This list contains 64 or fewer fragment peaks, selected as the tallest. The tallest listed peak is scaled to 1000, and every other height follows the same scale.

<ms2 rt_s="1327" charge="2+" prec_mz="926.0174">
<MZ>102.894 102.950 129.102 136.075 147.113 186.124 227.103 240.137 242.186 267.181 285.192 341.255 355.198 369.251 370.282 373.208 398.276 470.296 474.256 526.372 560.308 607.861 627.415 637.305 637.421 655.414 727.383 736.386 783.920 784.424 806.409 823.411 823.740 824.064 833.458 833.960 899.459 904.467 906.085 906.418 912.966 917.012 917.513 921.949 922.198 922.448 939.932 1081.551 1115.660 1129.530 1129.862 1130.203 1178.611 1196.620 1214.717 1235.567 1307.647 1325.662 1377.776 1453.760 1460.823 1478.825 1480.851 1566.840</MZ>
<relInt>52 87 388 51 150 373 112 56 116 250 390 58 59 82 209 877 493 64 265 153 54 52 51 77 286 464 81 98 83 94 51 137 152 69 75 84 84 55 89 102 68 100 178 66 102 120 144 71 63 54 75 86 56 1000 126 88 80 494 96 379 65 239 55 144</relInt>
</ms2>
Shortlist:
1) GKVIKEPSLYVYTPEK | very strong
Elemental formula: C87H139N19O25
Monoisotopic mass: 1850.0190 Da
Precursor mass error: +0.7 ppm
Share of listed intensity explained: 79%
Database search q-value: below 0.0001
Source protein: Prepilin-type N-terminal cleavage/methylation domain-containing protein (Amuc_1524, B2ULF8)
Location: 201-216
Protein's organism: Akkermansia muciniphila
Peaks accounted for: 129.102 -> y1-H2O+; 136.075 -> imm Y; 147.113 -> y1+; 186.124 -> b2+; 227.103 -> internal EP; 242.186 -> internal IK; 267.181 -> b3-H2O+; 285.192 -> b3+; 341.255 -> internal KVI; 355.198 -> y3-H2O+; 370.282 -> a4+; 373.208 -> y3+; 398.276 -> b4+; 470.296 -> internal VIKE; 474.256 -> y4+; 526.372 -> b5+; 560.308 -> internal PSLYV; 607.861 -> b11++; 627.415 -> a6+; 655.414 -> b6+; 727.383 -> y12++; 736.386 -> y6+; 783.920 -> y13++; 784.424 -> y13++ M+1; 833.458 -> y14++; 833.960 -> y14++ M+1; 899.459 -> y7+; 917.012 -> precursor-H2O++; 917.513 -> precursor-H2O++ M+1; 1081.551 -> y9-H2O+; 1178.611 -> y10-H2O+; 1196.620 -> y10+; 1214.717 -> b11+; 1307.647 -> y11-H2O+; 1325.662 -> y11+; 1377.776 -> b12+; 1453.760 -> y12+; 1460.823 -> b13-H2O+; 1478.825 -> b13+; 1566.840 -> y13+

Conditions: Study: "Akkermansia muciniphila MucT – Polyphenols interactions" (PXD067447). Species sampled: Akkermansia muciniphila ATCC BAA-835. The proteins underwent trypsin digestion. The instrument was Orbitrap Exploris 480, and the fragmentation method was HCD.